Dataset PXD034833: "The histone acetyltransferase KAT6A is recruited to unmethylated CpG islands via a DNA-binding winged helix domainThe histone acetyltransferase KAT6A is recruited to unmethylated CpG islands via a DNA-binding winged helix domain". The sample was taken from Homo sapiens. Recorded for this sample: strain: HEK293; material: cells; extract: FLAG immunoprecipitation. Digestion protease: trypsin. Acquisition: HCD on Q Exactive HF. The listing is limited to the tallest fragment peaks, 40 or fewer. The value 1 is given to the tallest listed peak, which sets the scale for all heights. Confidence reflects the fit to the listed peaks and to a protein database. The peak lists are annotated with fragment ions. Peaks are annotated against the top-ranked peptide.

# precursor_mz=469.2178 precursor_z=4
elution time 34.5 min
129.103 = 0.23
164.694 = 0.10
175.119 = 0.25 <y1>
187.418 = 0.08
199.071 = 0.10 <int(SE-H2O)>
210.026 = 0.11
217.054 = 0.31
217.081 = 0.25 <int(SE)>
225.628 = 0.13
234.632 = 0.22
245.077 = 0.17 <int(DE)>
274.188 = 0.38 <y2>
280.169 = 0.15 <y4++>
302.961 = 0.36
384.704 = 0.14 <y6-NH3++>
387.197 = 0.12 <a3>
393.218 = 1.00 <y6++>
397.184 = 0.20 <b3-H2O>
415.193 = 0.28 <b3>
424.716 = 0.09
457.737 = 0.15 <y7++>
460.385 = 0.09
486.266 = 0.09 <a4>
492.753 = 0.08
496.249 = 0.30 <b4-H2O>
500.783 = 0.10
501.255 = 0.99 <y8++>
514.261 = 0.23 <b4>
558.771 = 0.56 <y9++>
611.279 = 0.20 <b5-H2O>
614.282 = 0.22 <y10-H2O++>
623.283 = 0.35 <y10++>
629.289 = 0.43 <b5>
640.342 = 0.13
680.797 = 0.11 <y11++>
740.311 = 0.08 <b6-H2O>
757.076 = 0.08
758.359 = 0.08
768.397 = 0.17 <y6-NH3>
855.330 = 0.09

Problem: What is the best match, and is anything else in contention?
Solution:
1) EREVDEDSEPEREVR (99%)